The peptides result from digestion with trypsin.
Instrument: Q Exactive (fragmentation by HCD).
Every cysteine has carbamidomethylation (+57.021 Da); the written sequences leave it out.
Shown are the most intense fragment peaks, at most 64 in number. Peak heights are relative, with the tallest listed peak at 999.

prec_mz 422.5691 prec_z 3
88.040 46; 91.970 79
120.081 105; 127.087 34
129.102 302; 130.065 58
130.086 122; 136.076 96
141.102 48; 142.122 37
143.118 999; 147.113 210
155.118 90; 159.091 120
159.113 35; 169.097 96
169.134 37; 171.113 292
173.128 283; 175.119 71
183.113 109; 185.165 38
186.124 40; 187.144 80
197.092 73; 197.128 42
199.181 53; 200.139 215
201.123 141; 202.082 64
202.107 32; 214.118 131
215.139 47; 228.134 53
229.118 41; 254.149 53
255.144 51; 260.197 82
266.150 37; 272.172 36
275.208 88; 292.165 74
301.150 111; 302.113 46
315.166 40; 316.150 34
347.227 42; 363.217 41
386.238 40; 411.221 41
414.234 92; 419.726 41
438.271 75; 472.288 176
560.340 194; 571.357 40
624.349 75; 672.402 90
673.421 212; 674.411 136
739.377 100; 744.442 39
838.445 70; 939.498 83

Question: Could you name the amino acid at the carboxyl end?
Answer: K, lysine.

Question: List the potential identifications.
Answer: VNLTVDWYKK
Conf.: confident
Could also be: none close

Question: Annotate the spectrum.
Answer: y1-H2O at 129.102 | y1 at 147.113 | b2 at 214.118 | y1-NH3 at 130.086 | immonium W at 159.091 | y5 at 739.377 | immonium Y at 136.076 | y2 at 275.208 | y7 at 939.498 | y3 at 438.271 | y4 at 624.349 | b2-NH3 at 197.092 | y6 at 838.445 | immonium D at 88.040 | b4-NH3 at 411.221 | y6++ at 419.726 | a2 at 186.124 | int(TVD) at 316.150